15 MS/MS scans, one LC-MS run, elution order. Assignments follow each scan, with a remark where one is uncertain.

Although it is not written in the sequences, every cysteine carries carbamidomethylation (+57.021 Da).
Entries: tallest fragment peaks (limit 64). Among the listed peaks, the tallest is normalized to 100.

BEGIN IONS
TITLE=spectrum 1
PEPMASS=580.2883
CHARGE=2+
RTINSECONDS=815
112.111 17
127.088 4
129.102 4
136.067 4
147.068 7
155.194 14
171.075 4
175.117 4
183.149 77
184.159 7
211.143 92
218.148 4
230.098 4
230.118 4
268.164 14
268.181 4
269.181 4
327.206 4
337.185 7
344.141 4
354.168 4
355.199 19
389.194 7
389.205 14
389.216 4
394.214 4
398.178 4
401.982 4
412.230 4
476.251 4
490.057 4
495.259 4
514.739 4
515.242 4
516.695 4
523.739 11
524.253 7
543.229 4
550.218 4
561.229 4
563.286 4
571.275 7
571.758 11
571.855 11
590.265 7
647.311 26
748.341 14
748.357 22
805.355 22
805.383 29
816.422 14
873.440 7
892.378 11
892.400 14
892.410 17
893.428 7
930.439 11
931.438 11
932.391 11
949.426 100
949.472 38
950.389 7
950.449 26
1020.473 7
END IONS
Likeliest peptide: (+26)-LAGSGTGNSGNAK (more likely than not)
Observed mass: 1158.562 Da
Ion assignments:
y2	218.15
y4	389.22
y5	476.25
y7	647.31
y8	748.36
y9	805.38
y10	892.41
y11	949.43
y12	1020.47
b2	211.14
b3	268.16
b4	355.20
y1-H2O	129.10
y11-H2O	931.44
y11-NH3	932.39
b4-H2O	337.19
b5-H2O	394.21
b6-H2O	495.26
a1	112.11
a2	183.15
a4	327.21
prec-H2O++	571.28
y10 isotope	893.43

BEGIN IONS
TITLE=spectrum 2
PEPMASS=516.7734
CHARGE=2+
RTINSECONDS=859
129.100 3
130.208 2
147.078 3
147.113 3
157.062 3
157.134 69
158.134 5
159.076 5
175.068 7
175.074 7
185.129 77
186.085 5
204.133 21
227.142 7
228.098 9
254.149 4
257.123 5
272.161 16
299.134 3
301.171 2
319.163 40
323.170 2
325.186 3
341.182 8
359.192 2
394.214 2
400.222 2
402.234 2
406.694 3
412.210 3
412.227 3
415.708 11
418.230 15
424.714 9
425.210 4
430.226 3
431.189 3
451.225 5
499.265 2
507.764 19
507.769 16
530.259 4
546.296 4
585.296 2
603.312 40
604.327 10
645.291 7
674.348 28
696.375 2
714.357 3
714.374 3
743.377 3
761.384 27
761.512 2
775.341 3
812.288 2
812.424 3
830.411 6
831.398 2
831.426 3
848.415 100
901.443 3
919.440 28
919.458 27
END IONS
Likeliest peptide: LASSAGQVN(deam)GK (almost certain)
Chemical formula: C42H73N13O17
Precursor error: +7.3 ppm
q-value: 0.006
Observed mass: 1031.532 Da
Ion assignments:
y1	147.11
y2	204.13
y3	319.16
y4	418.23
y5	546.30
y6	603.31
y7	674.35
y8	761.38
y9	848.42
y9++	424.71
y10	919.44
b2	185.13
b3	272.16
b4	359.19
b5	430.23
b8	714.37
y1-H2O	129.10
y4-H2O	400.22
y8-H2O	743.38
y9-H2O	830.41
y9-NH3	831.40
y9-H2O++	415.71
y10-H2O	901.44
y10-H2O++	451.23
b3-H2O	254.15
b4-H2O	341.18
b5-H2O	412.23
b8-H2O	696.38
a2	157.13
a5	402.23
prec-H2O++	507.76
int. SS-CO	147.08
int. SS-H2O	157.06
int. AS	159.08
int. SS	175.07
int. GQ	186.09
int. AGQ	257.12
a2 isotope	158.13
y9++ isotope	425.21
y9-H2O isotope	831.43

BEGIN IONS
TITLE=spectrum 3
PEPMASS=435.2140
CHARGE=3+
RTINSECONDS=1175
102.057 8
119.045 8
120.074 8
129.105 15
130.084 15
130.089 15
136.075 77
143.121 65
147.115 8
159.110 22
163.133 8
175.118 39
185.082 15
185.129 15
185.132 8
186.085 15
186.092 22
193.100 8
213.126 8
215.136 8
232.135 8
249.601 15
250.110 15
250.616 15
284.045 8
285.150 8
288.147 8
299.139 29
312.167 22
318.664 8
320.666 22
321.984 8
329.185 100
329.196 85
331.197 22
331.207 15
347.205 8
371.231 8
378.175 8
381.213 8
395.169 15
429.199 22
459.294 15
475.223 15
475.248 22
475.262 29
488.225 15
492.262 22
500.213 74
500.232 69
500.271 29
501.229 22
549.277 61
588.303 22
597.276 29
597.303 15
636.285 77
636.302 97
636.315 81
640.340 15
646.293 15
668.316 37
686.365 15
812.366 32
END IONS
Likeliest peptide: MRPDPASGYPGR (almost certain)
Chemical formula: C55H86N18O17S
Precursor error: +4.8 ppm
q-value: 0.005
Observed mass: 1302.620 Da
Ion assignments:
y1	175.12
y2	232.14
y3	329.20
y4	492.26
y5	549.28
y6	636.32
y6++	318.66
b2	288.15
b3++	193.10
b4	500.23
b4++	250.62
b5	597.28
b5++	299.14
b6	668.32
b7++	378.18
b8	812.37
b9++	488.23
y3-NH3	312.17
y4-NH3	475.22
prec-H2O+++	429.20
Imm-Y	136.08
b4 isotope	501.23

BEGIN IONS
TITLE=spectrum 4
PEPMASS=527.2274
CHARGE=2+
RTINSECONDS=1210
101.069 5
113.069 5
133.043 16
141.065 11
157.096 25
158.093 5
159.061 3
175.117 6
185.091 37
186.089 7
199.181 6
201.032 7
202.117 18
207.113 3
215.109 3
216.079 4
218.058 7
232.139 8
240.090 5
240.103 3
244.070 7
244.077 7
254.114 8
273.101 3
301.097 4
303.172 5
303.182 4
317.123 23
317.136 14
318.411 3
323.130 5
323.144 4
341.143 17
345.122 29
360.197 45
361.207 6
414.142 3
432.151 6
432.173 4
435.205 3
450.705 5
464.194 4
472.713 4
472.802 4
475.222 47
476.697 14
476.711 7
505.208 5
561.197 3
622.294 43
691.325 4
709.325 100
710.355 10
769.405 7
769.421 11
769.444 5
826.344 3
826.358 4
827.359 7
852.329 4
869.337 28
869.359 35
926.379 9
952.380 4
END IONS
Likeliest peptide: (+26)-TGCSFDGAGR (highly likely)
Precursor error: +5.4 ppm
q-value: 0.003
Observed mass: 1052.440 Da
Ion assignments:
y1	175.12
y2	232.14
y3	303.18
y4	360.20
y5	475.22
y6	622.29
y7	709.33
y8	869.36
y9	926.38
b2	185.09
b3	345.12
b4	432.15
y1-NH3	158.09
y2-NH3	215.11
y7-H2O	691.33
y8-NH3	852.33
b4-H2O	414.14
b5-H2O	561.20
a2	157.10
a3	317.12
int. GAG	186.09
int. GC	218.06
Imm-C(cam)	133.04
y4 isotope	361.21

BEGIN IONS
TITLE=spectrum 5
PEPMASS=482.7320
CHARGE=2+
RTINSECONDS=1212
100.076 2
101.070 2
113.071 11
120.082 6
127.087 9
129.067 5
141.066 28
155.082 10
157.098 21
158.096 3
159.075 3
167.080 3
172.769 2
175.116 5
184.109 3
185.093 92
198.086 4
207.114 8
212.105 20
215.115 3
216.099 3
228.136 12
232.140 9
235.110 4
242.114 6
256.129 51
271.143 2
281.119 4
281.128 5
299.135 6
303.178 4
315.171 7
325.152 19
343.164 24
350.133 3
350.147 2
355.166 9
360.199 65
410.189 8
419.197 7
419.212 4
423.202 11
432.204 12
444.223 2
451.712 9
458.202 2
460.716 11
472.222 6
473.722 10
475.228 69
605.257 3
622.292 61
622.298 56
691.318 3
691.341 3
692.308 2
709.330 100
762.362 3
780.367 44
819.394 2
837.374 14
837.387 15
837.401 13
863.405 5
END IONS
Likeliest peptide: (+26)-ASASVTCSR (highly likely)
Precursor error: +5.2 ppm
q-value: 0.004
Observed mass: 963.449 Da
Ion assignments:
y1	175.12
y5	622.30
y6	709.33
y6++	355.17
y7	780.37
b2	185.09
b3	256.13
b4	343.16
y1-NH3	158.10
y6-H2O	691.32
y6-NH3	692.31
y7-H2O	762.36
b2-H2O	167.08
b4-H2O	325.15
a2	157.10
a3	228.14
a4	315.17
prec-H2O++	473.72
int. SA-H2O	141.07
int. SA	159.08

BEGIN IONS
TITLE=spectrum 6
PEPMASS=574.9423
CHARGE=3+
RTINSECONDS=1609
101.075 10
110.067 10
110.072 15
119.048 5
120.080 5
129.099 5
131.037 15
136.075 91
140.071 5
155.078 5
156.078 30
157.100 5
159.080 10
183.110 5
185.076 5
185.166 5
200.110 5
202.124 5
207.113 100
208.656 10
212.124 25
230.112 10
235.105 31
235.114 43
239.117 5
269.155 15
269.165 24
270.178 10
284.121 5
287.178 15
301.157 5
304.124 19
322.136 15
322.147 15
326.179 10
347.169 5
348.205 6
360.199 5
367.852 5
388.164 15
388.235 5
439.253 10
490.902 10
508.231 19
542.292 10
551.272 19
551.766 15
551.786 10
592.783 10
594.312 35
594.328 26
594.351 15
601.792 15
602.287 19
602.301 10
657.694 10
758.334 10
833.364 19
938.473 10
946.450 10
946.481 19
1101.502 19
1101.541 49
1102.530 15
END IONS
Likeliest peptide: AYSAQTPSDAHPIDIH (highly likely)
Chemical formula: C75H111N21O26
Precursor error: +2.4 ppm
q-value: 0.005
Observed mass: 1721.805 Da
Ion assignments:
y1	156.08
y2	269.17
y5	594.33
y10	1101.54
y10++	551.27
y11++	601.79
b2	235.11
b3	322.14
y11-H2O++	592.78
b3-H2O	304.12
a2	207.11
int. SA	159.08
int. QT	230.11
int. AQT	301.16
int. HPI	348.21
int. PIDI	439.25
Imm-H	110.07
Imm-Y	136.08
y10++ isotope	551.77
y11++ isotope	602.29
y11++ isotope	602.30
y10 isotope	1102.53

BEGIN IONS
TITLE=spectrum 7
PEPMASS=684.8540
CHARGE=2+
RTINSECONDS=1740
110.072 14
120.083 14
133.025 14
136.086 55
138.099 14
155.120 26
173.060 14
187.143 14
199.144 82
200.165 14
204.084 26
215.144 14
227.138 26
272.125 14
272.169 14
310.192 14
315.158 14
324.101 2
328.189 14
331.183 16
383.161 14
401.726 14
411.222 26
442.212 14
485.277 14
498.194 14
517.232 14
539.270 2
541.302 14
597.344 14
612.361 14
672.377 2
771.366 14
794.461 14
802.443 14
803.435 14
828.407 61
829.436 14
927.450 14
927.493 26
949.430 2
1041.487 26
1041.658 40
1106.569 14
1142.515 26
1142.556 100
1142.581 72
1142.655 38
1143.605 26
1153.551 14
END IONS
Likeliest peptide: (+26)-TVTNVGSSVSTYK (more likely than not)
Observed mass: 1367.693 Da
Ion assignments:
y3	411.22
y5	597.34
y7	771.37
y8	828.41
y9	927.49
y10	1041.49
y11	1142.58
b2	227.14
b3	328.19
b5	541.30
a2	199.14

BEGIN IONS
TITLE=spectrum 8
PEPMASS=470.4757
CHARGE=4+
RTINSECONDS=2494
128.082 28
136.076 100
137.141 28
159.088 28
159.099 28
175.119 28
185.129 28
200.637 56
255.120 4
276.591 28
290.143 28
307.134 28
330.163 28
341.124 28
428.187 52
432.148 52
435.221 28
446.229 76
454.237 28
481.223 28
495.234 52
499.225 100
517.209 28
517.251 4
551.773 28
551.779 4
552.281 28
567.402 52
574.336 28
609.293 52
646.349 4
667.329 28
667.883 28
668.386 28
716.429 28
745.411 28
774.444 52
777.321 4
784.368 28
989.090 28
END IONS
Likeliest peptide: (+26)-HYTAYDLDNWKGVDR (highly likely)
Precursor error: +2.1 ppm
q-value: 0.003
Observed mass: 1877.874 Da
Ion assignments:
y1	175.12
y2	290.14
y4	446.23
y8++	495.23
y9++	551.78
y10++	609.29
b3	428.19
b4	499.23
b6	777.32
b4-H2O	481.22
Imm-Y	136.08
Imm-W	159.09

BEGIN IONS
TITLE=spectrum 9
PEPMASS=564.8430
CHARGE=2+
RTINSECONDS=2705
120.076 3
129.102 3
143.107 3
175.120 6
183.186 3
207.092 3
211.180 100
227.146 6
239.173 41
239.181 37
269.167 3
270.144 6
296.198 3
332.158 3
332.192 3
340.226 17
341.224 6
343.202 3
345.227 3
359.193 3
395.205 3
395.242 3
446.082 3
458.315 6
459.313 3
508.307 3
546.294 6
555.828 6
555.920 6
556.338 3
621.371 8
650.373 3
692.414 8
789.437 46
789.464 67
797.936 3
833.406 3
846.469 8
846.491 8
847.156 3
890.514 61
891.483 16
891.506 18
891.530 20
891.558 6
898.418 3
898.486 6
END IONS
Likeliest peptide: (+26)-LVTPAYIAVR (highly likely)
Precursor error: +1.0 ppm
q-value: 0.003
Observed mass: 1127.671 Da
Ion assignments:
y1	175.12
y3	345.23
y4	458.32
y5	621.37
y6	692.41
y7	789.46
y7++	395.24
y8	890.51
b2	239.17
b3	340.23
b5	508.31
a2	211.18
prec-H2O++	555.83
prec-NH3++	556.34
int. TPA	270.14
int. PAY	332.16
b3 isotope	341.22
y4 isotope	459.31
y8 isotope	891.51
y8 isotope	891.53

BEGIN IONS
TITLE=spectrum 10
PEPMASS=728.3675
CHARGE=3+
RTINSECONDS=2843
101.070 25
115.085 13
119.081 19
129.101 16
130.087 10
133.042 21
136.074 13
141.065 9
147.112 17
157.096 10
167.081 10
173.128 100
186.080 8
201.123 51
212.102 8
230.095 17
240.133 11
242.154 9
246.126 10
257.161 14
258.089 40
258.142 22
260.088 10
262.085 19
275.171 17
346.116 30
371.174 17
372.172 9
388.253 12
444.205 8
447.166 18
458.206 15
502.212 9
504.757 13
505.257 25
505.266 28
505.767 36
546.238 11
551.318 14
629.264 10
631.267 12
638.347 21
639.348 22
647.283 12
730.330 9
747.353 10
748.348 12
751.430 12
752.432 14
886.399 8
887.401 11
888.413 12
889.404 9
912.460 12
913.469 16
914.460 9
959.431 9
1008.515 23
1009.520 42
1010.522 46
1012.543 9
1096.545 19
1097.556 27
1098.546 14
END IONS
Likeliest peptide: TVTCGQVASALSPCISYLQK (highly likely)
Chemical formula: C93H155N25O31S2
Precursor error: +2.0 ppm
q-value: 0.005
Observed mass: 2182.081 Da
Ion assignments:
y1	147.11
y2	275.17
y3	388.25
y4	551.32
y5	638.35
y6	751.43
y8	1008.52
y8++	504.76
b2	201.12
b6	647.28
y1-H2O	129.10
y1-NH3	130.09
y2-H2O	257.16
y2-NH3	258.14
b6-H2O	629.26
b9-H2O	886.40
b9-NH3	887.40
a2	173.13
int. CGQ	346.12
int. PCI	371.17
int. TCGQ	447.17
int. LSPC	458.21
Imm-Q	101.07
Imm-C(cam)	133.04
Imm-Y	136.07
int. PCI isotope	372.17
b9-NH3 isotope	888.41
b9-NH3 2nd isotope	889.40

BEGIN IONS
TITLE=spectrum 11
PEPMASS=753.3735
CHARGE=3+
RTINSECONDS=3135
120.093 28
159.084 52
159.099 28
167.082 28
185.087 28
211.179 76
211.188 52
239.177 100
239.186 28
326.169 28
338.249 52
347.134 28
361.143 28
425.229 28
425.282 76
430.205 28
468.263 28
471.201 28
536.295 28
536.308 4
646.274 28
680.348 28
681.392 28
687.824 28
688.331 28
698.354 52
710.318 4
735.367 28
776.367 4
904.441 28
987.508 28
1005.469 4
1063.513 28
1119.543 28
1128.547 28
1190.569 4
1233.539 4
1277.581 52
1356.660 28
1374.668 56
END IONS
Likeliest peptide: (+26)-IVVSESGWPSAGGTQTTVDNAR (highly likely)
Precursor error: +0.5 ppm
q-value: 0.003
Observed mass: 2257.099 Da
Ion assignments:
y7	776.37
y8	904.44
y9	1005.47
y11	1119.54
y12	1190.57
y13	1277.58
y14	1374.67
y14++	687.82
b2	239.18
b3	338.25
b4	425.28
b7	698.35
y9-H2O	987.51
y14-H2O	1356.66
b5-H2O	536.31
b7-H2O	680.35
a2	211.18
int. PS-H2O	167.08
int. PS	185.09
y14++ isotope	688.33

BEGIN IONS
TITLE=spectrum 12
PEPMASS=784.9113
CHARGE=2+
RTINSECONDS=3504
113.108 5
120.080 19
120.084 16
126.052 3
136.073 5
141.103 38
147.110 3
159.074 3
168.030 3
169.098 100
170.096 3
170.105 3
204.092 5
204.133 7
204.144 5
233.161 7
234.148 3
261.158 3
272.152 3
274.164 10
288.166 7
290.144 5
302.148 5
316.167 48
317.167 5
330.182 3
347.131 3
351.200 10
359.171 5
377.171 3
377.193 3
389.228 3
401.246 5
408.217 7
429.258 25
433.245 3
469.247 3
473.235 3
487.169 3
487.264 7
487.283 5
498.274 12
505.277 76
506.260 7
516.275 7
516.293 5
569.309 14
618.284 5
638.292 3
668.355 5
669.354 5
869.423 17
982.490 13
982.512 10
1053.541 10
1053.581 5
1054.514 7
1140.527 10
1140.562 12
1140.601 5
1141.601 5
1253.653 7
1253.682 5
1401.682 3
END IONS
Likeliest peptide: (+26)-AAFLSALNSYPGFGK (highly likely)
Precursor error: +2.9 ppm
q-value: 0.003
Observed mass: 1567.808 Da
Ion assignments:
y1	147.11
y2	204.13
y3	351.20
y4	408.22
y5	505.28
y6	668.36
y8	869.42
y9	982.49
y10	1053.54
y11	1140.56
y12	1253.65
b2	169.10
b3	316.17
b4	429.26
b5	516.28
b5-H2O	498.27
b6-H2O	569.31
a2	141.10
a3	288.17
int. SA	159.07
int. FL-CO	233.16
int. FL	261.16
int. PGF	302.15
int. PGFG	359.17
Imm-F	120.08
b2 isotope	170.11
b3 isotope	317.17

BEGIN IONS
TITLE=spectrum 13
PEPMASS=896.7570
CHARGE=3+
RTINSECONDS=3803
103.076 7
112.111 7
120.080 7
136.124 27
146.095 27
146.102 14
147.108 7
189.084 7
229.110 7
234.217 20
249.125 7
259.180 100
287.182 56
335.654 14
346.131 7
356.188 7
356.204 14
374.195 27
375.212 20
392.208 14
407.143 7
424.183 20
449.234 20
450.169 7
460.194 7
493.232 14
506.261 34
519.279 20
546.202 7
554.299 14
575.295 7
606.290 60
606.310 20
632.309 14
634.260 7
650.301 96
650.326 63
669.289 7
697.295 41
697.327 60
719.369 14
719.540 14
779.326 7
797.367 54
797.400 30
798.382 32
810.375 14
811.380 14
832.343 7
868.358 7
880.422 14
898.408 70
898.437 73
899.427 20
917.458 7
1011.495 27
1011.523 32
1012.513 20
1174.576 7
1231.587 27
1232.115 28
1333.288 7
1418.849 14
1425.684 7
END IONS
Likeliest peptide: (+26)-LFSYCLPSTSSSTGYLTFGSGGGTSK (highly likely)
Precursor error: +2.5 ppm
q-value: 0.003
Observed mass: 2687.249 Da
Ion assignments:
y1	147.11
y4	392.21
y5	449.23
y6	506.26
y8	650.30
y9	797.37
y10	898.44
y11	1011.52
y12	1174.58
y13	1231.59
b2	287.18
b3	374.20
b5	697.30
b6	810.38
y7-H2O	575.30
y8-H2O	632.31
y10-H2O	880.42
b3-H2O	356.20
b4-H2O	519.28
a1	112.11
a2	259.18
int. ST	189.08
int. TF	249.13
int. PSTSS	460.19
Imm-F	120.08
y9 isotope	798.38
b6 isotope	811.38
y10 isotope	899.43
y11 isotope	1012.51

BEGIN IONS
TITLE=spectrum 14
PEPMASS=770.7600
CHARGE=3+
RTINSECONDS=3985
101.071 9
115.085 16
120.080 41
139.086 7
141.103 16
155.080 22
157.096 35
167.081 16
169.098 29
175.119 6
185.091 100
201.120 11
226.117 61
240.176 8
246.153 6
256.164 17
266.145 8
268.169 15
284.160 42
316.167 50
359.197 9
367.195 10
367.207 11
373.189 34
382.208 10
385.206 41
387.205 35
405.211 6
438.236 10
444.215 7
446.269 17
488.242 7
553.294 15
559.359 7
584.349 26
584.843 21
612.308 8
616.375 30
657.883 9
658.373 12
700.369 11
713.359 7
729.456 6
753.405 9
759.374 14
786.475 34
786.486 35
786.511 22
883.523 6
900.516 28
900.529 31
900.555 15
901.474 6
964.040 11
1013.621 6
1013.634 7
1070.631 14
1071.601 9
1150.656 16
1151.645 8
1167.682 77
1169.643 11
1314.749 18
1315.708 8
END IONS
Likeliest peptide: (ac)-AAVTPAFAPQFPGLNGLGLSIAR (about even) or (ac)-AAVTPAFAPQFPGLNGLGLSLAR (about even)
Leucine and isoleucine cannot be told apart here.
Observed mass: 2309.258 Da
Ion assignments for the leading candidate:
y1	175.12
y2	246.15
y4	446.27
y5	559.36
y6	616.38
y7	729.46
y8	786.49
y9	900.53
y10	1013.62
y11	1070.63
y12	1167.68
y12++	584.35
y13	1314.75
y13++	657.88
b2	185.09
b3	284.16
b4	385.21
b6	553.29
b7	700.37
y9-NH3	883.52
y12-NH3	1150.66
b2-H2O	167.08
b3-H2O	266.15
b4-H2O	367.20
b8-H2O	753.41
a2	157.10
a3	256.16
int. PA-CO	141.10
int. PG	155.08
int. PA	169.10
int. VT	201.12
int. PQ	226.12
int. PGL	268.17
int. PAF	316.17
int. PQF	373.19
int. PGLN	382.21
int. PAFA	387.21
int. PAFAPQ	612.31
Imm-Q	101.07
Imm-F	120.08
y12++ isotope	584.84
y12-NH3 isotope	1151.65

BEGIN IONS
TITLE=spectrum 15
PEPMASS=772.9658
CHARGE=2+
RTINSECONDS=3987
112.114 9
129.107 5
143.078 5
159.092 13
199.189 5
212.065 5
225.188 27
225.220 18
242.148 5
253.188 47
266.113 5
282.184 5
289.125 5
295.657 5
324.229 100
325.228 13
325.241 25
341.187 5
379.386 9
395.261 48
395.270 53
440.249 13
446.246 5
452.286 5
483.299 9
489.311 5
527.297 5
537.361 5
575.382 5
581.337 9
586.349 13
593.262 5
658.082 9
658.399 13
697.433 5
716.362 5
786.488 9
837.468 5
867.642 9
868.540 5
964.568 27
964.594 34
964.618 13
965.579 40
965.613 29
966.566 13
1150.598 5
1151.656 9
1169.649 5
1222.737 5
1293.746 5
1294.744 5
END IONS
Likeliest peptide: (+26)-ILAAWPPIAPVSGVK (about even)
Observed mass: 1543.917 Da
Ion assignments:
y6	586.35
y10	964.59
b2	253.19
b3	324.23
b4	395.26
b5	581.34
a1	112.11
a2	225.19
int. AA	143.08
int. PVSGV	440.25
Imm-W	159.09
b3 isotope	325.23
y10 isotope	965.61

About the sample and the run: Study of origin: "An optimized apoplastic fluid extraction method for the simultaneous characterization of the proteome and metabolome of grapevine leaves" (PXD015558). This sample is of Vitis vinifera origin. The study optimises a vacuum-infiltration-centrifugation method to extract apoplastic fluid from grapevine leaves for simultaneous proteome and metabolome profiling. Two cultivars, Trincadeira and Regent, were sampled from clonal plants. Proteins were fractionated by 1D gel and digested in-gel. Apoplastic fluid from vacuum-infiltrated leaves; proteins precipitated with ammonium acetate in methanol, separated by 1D gel into two fractions, in-gel trypsin digestion; nanoLC425 Eksigent coupled to a TripleTOF 6600, search against NCBI Vitis vinifera. Digestion enzyme: trypsin. Tandem mass spectra were obtained on TripleTOF 6600.